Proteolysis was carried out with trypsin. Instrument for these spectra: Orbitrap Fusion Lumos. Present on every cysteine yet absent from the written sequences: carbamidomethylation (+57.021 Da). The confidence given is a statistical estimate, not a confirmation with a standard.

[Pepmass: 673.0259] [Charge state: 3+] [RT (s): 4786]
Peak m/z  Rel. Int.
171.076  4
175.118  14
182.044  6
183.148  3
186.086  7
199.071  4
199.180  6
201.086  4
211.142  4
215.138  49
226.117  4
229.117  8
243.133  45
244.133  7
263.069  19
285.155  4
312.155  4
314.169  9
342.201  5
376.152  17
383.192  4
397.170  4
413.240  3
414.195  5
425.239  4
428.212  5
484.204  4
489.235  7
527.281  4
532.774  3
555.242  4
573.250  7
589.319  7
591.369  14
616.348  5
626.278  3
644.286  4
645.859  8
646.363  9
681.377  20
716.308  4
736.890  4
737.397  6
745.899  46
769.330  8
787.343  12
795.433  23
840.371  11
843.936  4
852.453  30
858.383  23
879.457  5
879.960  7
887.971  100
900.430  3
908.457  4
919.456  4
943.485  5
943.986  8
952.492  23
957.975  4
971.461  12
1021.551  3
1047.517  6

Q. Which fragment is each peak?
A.
175.118  y1 +R
591.369  y4 +FLR
532.774  y8(2+)
589.319  y9(2+) +I
645.859  y10(2+) +L
681.377  y11(2+) +A
745.899  y12(2+) +E
795.433  y13(2+) +V
852.453  y14(2+) +N
887.971  y15(2+) +A
952.492  y16(2+) +E
243.133  b2 +LE
314.169  b3 +A
428.212  b4 +N
527.281  b5 +V
919.456  y7-NH3
1047.517  y8-NH3
736.890  y12-H2O(2+)
843.936  y14-NH3(2+)
879.457  y15-NH3(2+)
943.485  y16-H2O(2+)
943.986  y16-NH3(2+)
215.138  a2
186.086  int AN
201.086  int EA
229.117  int VE
285.155  int ANV
413.240  int VEAL
414.195  int EANV
646.363  y10(2+) iso1
737.397  y12-H2O(2+) iso1
879.960  y15-NH3(2+) iso1

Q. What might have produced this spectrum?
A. LEANVEALIQETDFLRR
Confidence: very strong, 99%
Not ruled out: none in contention